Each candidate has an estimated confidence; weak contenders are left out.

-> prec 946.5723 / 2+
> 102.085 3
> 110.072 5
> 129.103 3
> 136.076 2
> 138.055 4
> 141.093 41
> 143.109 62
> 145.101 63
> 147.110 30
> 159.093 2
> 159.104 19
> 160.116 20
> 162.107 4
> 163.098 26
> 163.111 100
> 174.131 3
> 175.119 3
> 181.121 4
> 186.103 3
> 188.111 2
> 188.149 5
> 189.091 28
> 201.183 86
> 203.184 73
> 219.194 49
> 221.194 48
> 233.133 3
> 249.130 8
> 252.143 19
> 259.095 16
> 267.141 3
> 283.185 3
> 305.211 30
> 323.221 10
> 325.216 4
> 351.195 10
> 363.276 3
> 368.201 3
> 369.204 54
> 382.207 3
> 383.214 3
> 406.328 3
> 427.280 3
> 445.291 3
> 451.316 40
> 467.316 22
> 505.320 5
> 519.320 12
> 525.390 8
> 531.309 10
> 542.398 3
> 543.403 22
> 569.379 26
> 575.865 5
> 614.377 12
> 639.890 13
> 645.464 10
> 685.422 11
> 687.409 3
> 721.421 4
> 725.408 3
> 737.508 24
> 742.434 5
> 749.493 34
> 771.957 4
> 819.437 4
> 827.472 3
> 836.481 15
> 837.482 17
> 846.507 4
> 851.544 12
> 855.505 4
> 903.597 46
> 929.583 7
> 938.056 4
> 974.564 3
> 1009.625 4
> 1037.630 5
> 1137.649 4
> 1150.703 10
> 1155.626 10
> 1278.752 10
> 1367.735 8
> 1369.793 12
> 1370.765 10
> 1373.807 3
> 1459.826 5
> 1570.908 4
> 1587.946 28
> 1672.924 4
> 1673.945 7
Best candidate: (itraq8)-K(itraq8)NWIQYK(itraq8)
Match confidence: 0.90
PTMs: an iTRAQ 8-plex tag on the N-terminus, an iTRAQ 8-plex tag on K1 and an iTRAQ 8-plex tag on K7 | Theoretical neutral mass: 1891.1448 Da | Precursor mass error: -7.8 ppm | Cleavages seen: 6 of 6 | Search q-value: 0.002
Annotation:
mz,ion
136.08,Imm-Y
159.09,Imm-W
305.21,cleaved tag
451.32,y1
575.87,b4++
614.38,y2
639.89,b5++
721.42,b6++
725.41,y3-NH3
737.51,b1
742.43,y3
851.54,b2
855.51,y4
938.06,parent-NH3++
1009.63,a3
1037.63,b3
1150.70,b4
1155.63,y6
1278.75,b5

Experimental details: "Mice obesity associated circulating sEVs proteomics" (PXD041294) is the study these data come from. enzyme=trypsin. The mass spectrometer was Q Exactive.